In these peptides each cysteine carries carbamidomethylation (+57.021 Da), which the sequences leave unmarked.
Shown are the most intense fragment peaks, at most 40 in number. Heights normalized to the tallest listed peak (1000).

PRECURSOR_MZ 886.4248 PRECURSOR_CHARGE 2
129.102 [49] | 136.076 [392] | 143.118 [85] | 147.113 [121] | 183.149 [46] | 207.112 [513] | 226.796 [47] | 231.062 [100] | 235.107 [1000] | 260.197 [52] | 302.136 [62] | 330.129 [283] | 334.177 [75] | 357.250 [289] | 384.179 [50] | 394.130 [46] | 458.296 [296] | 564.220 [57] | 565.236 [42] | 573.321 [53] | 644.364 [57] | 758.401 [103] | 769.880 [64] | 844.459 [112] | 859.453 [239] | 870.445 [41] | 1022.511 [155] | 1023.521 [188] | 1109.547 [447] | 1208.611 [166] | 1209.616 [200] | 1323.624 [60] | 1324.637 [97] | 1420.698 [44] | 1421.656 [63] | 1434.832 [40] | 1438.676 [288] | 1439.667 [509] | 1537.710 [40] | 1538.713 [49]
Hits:
1. YAVN[+0.9840]DVSYTNADTPLK: fairly confident
Modified residues: deamidation on N4 | Formula: C78H118N18O29 | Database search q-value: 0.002 | Protein match: L-ascorbate oxidase homolog (OLEA9_A048283, A0A8S0UG91) | Neutral mass: 1770.835 Da | Stretches of unproven order: Y1-A2
Labelled peaks:
ion	m/z
y1+	147.113
y2+	260.197
y3+	357.250
y4+	458.296
y5+	573.321
y6+	644.364
y7+	758.401
y8+	859.453
y9+	1022.511
y10+	1109.547
y11+	1208.611
y12+	1323.624
y13+	1438.676
y14+	1537.710
b2+	235.107
b3+	334.177
b5+	564.220
y1-H2O+	129.102
y13-NH3+	1421.656
a2+	207.112
int N[+0.9840]D	231.062
int DVS	302.136
int VN[+0.9840]D	330.129
Y immonium	136.076
y9+ isotope	1023.521
y11+ isotope	1209.616
y14+ isotope	1538.713

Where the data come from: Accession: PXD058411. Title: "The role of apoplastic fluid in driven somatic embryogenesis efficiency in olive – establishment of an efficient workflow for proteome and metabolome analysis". Sample species: Olea europaea subsp. europaea. Experimental condition: strain: cultivar Galega vulgar, embryogenic line; material: conditioned culture medium (secretome). The protease used was trypsin. MS used: Orbitrap Exploris 240.